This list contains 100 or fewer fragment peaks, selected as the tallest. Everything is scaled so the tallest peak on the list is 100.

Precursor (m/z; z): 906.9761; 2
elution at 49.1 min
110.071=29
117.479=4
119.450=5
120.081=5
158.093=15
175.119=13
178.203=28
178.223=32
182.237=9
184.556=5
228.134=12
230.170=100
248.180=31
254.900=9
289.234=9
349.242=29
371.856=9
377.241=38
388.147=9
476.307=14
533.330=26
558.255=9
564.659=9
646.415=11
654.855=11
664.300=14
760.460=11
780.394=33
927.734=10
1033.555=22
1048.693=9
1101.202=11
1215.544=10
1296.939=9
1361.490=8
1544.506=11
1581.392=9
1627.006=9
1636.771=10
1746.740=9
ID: (tmt)-FVGINASDINYSAGR [almost certain]
Molecular formula: C77[13C]4H126N21[15N]O25 | Calculated mass: 1811.9369 Da | Error: +0.4 ppm | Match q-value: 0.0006 | Protein's organism: Mus musculus | Neutral mass: 1811.938 Da
Ion assignments: y1 at 175.119; y7 at 780.394; b1 at 377.241; b2 at 476.307; b3 at 533.330; b4 at 646.415; b5 at 760.460; b8 at 1033.555; y1-NH3 at 158.093; a1 at 349.242; int(NASD) at 388.147; F immonium at 120.081; cleaved tag at 230.170

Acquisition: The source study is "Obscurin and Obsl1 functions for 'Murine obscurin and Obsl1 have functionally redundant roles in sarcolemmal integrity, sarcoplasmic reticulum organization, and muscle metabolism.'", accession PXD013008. The material is from Mus musculus. Recorded for this sample: run type: fraction series; material: soleus muscle. Enzymatic digestion was performed using trypsin. The fragmentation method was HCD, and the measurements were made on LTQ Orbitrap Elite.